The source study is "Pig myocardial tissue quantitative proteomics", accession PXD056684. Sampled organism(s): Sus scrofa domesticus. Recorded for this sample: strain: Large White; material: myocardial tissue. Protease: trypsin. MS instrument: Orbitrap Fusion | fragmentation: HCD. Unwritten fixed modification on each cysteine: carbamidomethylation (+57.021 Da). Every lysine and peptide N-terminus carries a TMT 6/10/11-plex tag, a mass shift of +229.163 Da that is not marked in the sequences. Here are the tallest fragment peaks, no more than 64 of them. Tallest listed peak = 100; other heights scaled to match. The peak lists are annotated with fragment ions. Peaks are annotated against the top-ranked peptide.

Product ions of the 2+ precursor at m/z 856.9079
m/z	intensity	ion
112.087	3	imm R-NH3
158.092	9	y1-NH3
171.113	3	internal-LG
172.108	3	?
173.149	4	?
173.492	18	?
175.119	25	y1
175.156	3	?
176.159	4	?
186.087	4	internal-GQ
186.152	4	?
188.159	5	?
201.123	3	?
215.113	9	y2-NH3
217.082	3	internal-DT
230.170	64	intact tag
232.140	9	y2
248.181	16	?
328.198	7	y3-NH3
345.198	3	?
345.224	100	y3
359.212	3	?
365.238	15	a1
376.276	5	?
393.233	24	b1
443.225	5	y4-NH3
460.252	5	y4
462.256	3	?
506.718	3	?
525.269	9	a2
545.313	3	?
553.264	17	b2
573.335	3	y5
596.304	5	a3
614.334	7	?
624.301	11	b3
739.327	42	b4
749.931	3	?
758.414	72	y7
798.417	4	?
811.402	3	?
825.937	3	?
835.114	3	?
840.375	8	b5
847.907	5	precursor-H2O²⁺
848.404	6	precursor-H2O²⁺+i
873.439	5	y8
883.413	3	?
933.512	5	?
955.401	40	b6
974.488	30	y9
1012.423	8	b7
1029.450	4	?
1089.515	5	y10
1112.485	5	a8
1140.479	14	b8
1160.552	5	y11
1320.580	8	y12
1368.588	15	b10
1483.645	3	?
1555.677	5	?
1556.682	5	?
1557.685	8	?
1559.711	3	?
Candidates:
1. YCADTDGQLDLGR - 99%
Modifications: only the fixed ones | Elemental formula: C68[13C]4H114N19[15N]O26S | Matched intensity: 81% | Bond coverage: 12 of 12 | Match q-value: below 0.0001 | Protein match: ACOT2 thioesterase (A0A8D0Z4Y6) | Protein positions: 117-129 | Order taken from the database: none